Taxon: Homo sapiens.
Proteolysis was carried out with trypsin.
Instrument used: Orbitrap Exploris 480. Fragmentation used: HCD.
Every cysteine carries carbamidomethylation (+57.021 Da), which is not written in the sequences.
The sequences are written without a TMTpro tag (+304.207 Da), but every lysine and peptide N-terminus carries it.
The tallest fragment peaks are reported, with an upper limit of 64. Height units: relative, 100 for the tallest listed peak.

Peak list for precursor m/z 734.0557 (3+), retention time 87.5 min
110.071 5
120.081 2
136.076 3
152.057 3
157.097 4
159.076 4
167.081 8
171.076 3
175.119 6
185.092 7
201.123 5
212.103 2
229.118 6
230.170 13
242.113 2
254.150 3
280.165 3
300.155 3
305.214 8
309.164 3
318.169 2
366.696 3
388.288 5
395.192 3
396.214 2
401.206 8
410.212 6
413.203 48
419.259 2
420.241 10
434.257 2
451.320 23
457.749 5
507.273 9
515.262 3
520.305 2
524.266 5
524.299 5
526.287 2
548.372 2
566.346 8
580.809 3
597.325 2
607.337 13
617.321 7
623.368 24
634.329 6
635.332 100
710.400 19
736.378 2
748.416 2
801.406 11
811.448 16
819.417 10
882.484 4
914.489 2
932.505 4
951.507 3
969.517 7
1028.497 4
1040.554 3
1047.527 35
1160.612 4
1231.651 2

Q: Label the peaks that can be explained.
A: {"internal-PS-CO": 157.097, "internal-AS": 159.076, "internal-PS-H2O": 167.081, "internal-PS": 185.092, "internal-SL": 201.123, "internal-LD": 229.118, "internal-DLA": 300.155, "tag ion": 305.214, "internal-PSLD": 413.203, "b1": 420.241, "y1": 451.320, "b2": 507.273, "internal-PSLDL": 526.287, "y2": 566.346, "internal-PSLDLA": 597.325, "a3": 607.337, "b3-H2O": 617.321, "y3": 623.368, "b3": 635.332, "y4": 710.400, "b5-H2O": 801.406, "y5": 811.448, "b5": 819.417, "y6": 882.484, "b6-H2O": 914.489, "b6": 932.505, "y7-H2O": 951.507, "y7": 969.517, "y8": 1040.554, "b7": 1047.527, "b8": 1160.612, "b9": 1231.651}

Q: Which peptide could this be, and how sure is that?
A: DSQPSLDLASATSGDK
Confidence in the match: 99%
Close rivals: none found